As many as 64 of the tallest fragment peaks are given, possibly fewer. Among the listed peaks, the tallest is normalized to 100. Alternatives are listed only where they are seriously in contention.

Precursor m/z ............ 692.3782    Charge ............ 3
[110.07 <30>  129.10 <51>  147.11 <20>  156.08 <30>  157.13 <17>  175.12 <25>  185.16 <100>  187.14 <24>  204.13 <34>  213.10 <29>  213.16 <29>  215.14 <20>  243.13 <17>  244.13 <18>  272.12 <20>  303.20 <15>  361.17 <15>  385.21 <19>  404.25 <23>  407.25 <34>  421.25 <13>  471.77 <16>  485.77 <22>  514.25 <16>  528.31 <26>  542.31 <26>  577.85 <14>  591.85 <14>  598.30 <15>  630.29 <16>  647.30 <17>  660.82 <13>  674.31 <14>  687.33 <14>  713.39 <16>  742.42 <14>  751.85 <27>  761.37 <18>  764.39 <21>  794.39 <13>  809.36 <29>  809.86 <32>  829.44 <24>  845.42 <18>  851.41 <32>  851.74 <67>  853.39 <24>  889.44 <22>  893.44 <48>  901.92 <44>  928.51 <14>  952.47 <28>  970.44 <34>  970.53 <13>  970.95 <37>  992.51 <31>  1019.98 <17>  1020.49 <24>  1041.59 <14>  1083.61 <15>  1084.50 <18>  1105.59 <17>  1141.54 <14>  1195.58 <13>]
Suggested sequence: TLRKDQVELVENM[Oxidation]VTVGK
Confidence in the match: 0.99
Alternatives: none
PTMs: oxidation on M13
Chemical formula: C88H155N25O30S
Mass error: +1.7 ppm
Share of listed intensity explained: 32%
Cleavages seen: 12 of 17
Organism: Homo sapiens
Neutral mass: 2074.113 Da
Order not shown by the fragments: T1-L2, R3-Q6, M13-V14
Identified fragments:
[110.07 <30>[?]  129.10 <51>[y_1-H2O]  147.11 <20>[y_1]  156.08 <30>[?]  157.13 <17>[?]  175.12 <25>[?]  185.16 <100>[?]  187.14 <24>[a_2]  204.13 <34>[y_2]  213.10 <29>[?]  213.16 <29>[?]  215.14 <20>[b_2]  243.13 <17>[?]  244.13 <18>[?]  272.12 <20>[?]  303.20 <15>[y_3]  361.17 <15>[?]  385.21 <19>[?]  404.25 <23>[y_4]  407.25 <34>[?]  421.25 <13>[b_7^2+]  471.77 <16>[?]  485.77 <22>[b_8^2+]  514.25 <16>[?]  528.31 <26>[?]  542.31 <26>[b_9^2+]  577.85 <14>[?]  591.85 <14>[b_10^2+]  598.30 <15>[?]  630.29 <16>[?]  647.30 <17>[?]  660.82 <13>[?]  674.31 <14>[?]  687.33 <14>[?]  713.39 <16>[b_12^2+]  742.42 <14>[b_6]  751.85 <27>[?]  761.37 <18>[?]  764.39 <21>[y_7]  794.39 <13>[?]  809.36 <29>[?]  809.86 <32>[?]  829.44 <24>[y_8-CH4SO]  845.42 <18>[?]  851.41 <32>[?]  851.74 <67>[?]  853.39 <24>[?]  889.44 <22>[?]  893.44 <48>[y_8]  901.92 <44>[?]  928.51 <14>[y_9-CH4SO]  952.47 <28>[?]  970.44 <34>[?]  970.53 <13>[b_8]  970.95 <37>[?]  992.51 <31>[y_9]  1019.98 <17>[?]  1020.49 <24>[?]  1041.59 <14>[y_10-CH4SO]  1083.61 <15>[b_9]  1084.50 <18>[?]  1105.59 <17>[y_10]  1141.54 <14>[?]  1195.58 <13>[?]]

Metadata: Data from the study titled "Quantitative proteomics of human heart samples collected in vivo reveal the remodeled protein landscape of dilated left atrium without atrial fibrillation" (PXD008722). Sample source (organism): Homo sapiens. Recorded for this sample: material: right atrium biopsy; clinical group: mitral valve regurgitation; fraction: 10. Digest: trypsin. Instrument: Q Exactive (fragmentation by HCD).